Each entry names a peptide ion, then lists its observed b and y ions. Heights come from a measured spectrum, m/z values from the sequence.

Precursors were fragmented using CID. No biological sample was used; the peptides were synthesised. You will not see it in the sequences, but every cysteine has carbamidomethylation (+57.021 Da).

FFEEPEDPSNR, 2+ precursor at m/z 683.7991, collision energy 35
295.144, 14% (b2)
407.688, 7% (y7++)
424.187, 10% (b3)
473.247, 34% (y4)
536.731, 5% (y9++)
553.229, 42% (b4)
588.274, 7% (y5)
610.265, 2% (y10++)
717.316, 2% (y6)
779.325, 3% (b6)
814.369, 100% (y7)
894.352, 22% (b7)
943.412, 19% (y8)
1072.454, 18% (y9)

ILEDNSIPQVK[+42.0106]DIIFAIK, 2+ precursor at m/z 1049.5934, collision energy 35
471.245, 2% (b4)
478.302, 4% (y4)
585.288, 2% (b5)
591.386, 2% (y5)
608.869, 2% (y10++)
657.395, 3% (y11++)
672.320, 4% (b6)
697.862, 1% (b12++)
704.471, 2% (y6)
754.404, 2% (b13++)
757.453, 3% (y13++)
785.404, 10% (b7)
810.946, 1% (b14++)
814.475, 1% (y14++)
819.497, 3% (y7)
871.988, 2% (y15++)
882.457, 1% (b8)
884.480, 2% (b15++)
919.999, 3% (b16++)
936.509, 3% (y16++)
976.541, 4% (b17++)
989.603, 6% (y8)
993.051, 3% (y17++)
1010.515, 3% (b9)
1088.671, 3% (y9)
1109.584, 2% (b10)
1216.730, 2% (y10)
1279.689, 2% (b11)
1313.783, 100% (y11)
1426.867, 5% (y12)
1507.800, 1% (b13)
1513.899, 2% (y13)
1620.884, 1% (b14)

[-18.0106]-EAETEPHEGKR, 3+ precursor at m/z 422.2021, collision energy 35
175.119, 4% (y1)
180.621, 2% (y3++)
183.076, 8% (b2)
312.119, 9% (b3)
313.672, 14% (y5++)
360.235, 7% (y3)
362.198, 100% (y6++)
413.167, 8% (b4)
477.244, 50% (y8++)
489.278, 5% (y4)
542.209, 16% (b5)
626.337, 2% (y5)
723.390, 1% (y6)

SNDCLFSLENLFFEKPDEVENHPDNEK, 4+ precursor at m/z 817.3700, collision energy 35
276.155, 2% (y2)
317.109, 4% (b3)
390.198, 3% (y3)
427.194, 2% (y7++)
442.525, 1% (y11+++)
477.140, 3% (b4)
541.249, 4% (y9++)
560.588, 1% (y14+++)
590.224, 7% (b5)
602.278, 6% (y5)
605.770, 4% (y10++)
609.611, 4% (y15+++)
658.634, 5% (y16+++)
663.284, 1% (y11++)
696.329, 4% (y17+++)
711.810, 8% (y12++)
734.343, 10% (y18+++)
737.292, 7% (b6)
739.337, 3% (y6)
775.858, 6% (y13++)
777.357, 10% (y19+++)
840.379, 4% (y14++)
844.063, 100% (y21+++)
853.380, 2% (y7)
889.067, 2% (b22+++)
893.085, 100% (y22+++)
913.913, 11% (y15++)
921.418, 2% (b23+++)
922.930, 2% (b15++)
930.780, 47% (y23+++)
937.408, 2% (b8)
959.761, 2% (b24+++)
971.456, 2% (b16++)
982.422, 3% (y8)
984.124, 48% (y24+++)
987.447, 13% (y16++)
997.775, 2% (b25+++)
1022.466, 65% (y25+++)
1028.970, 2% (b17++)
1040.789, 3% (b26+++)
1043.990, 1% (y17++)
1066.451, 1% (b9)
1081.491, 1% (y9)
1093.491, 1% (b18++)
1101.011, 6% (y18++)
1165.532, 5% (y19++)
1265.590, 6% (y21++)
1339.125, 3% (y22++)
1395.667, 2% (y23++)